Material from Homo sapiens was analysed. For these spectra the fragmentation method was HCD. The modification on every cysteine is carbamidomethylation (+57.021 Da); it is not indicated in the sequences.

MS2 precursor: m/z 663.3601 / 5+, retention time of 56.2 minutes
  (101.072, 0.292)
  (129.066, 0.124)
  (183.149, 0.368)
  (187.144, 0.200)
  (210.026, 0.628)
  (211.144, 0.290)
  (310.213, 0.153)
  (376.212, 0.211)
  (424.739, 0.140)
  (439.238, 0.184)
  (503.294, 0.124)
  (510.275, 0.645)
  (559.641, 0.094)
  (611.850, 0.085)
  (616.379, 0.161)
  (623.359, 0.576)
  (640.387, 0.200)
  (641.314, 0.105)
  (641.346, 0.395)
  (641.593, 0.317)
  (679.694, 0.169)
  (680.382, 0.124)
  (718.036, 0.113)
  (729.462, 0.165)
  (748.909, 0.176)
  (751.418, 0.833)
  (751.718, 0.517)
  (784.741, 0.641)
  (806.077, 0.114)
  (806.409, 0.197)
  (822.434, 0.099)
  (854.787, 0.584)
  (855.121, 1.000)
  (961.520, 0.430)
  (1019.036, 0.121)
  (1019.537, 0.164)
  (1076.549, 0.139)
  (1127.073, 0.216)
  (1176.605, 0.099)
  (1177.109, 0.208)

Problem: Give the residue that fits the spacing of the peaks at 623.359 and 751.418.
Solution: The spacing comes out at 128.059. That corresponds to glutamine (Q), residue mass 128.059.

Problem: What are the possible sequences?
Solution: PPMIALQPLVTDDPTQVHHHQEVILVQTR
Probability correct: 99%

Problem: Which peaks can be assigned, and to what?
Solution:
101.072 immonium Q
183.149 int(PL-CO)
211.144 int(PL)
310.213 int(PLV)
439.238 b4
503.294 y4
510.275 b5
611.850 y10^2
616.379 y5
623.359 b6
641.314 int(PLVTDD)
641.346 y16^3
679.694 y17^3
680.382 y11^2
718.036 y18^3
729.462 y6
748.909 y12^2
751.418 b7
751.718 y19^3
784.741 y20^3
822.434 y21^3
854.787 y22^3
855.121 y22^3 M+1
961.520 y16^2
1019.036 y17^2
1019.537 y17^2 M+1
1076.549 y18^2
1127.073 y19^2
1176.605 y20^2
1177.109 y20^2 M+1

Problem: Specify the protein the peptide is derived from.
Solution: Transcriptional repressor protein YY1 (YY1, P25490), residues 81 to 109.

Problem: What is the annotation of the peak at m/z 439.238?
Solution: That's b4 at m/z 439.238, in other words the first 4 residues (PPMI), charge 1+.

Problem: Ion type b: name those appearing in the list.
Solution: b4, b5, b6 and b7.

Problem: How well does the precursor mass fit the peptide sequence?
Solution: +5.8 ppm, based on a calculated m/z of 663.3562.